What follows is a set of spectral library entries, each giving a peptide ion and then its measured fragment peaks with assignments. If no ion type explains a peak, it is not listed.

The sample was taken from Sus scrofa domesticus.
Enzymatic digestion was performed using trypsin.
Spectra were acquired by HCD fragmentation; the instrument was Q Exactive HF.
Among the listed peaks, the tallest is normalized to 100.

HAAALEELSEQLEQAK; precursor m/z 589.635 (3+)
<peaks>
101.071 / 36% imm(Q),
102.055 / 53% imm(E),
110.071 / 77% imm(H),
129.102 / 77% y1-H2O,
130.086 / 30% y1-NH3,
147.112 / 48% y1,
209.103 / 27% b2,
280.140 / 26% b3,
329.183 / 32% y3-NH3,
351.178 / 53% b4,
464.261 / 65% b5,
593.299 / 68% b6,
699.360 / 27% y6-NH3,
722.342 / 100% b7,
827.428 / 33% y7-H2O,
845.448 / 25% y7,
932.464 / 58% y8,
1045.564 / 28% y9
</peaks>
Assignment confidence: almost certain

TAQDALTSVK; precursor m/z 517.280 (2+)
<peaks>
101.071 / 61% imm(Q),
129.102 / 26% y1-H2O,
130.086 / 8% y1-NH3,
145.097 / 100% a2,
147.113 / 21% y1,
173.093 / 55% b2,
315.130 / 12% internal-AQD,
333.213 / 21% y3,
422.233 / 47% y8-H2O²⁺,
434.261 / 43% y4,
547.344 / 23% y5,
618.379 / 29% y6,
733.404 / 50% y7,
844.438 / 36% y8-NH3,
861.468 / 42% y8
</peaks>
Assignment confidence: almost certain

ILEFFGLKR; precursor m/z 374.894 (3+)
<peaks>
120.081 / 100% imm(F),
175.119 / 49% y1,
199.180 / 24% a2,
215.140 / 38% internal-LE-CO,
243.135 / 29% internal-LE,
303.216 / 17% y2,
310.698 / 21% y5²⁺,
439.744 / 15% y7-H2O²⁺,
473.319 / 89% y4,
620.389 / 79% y5,
767.451 / 47% y6,
896.507 / 20% y7
</peaks>
Assignment confidence: almost certain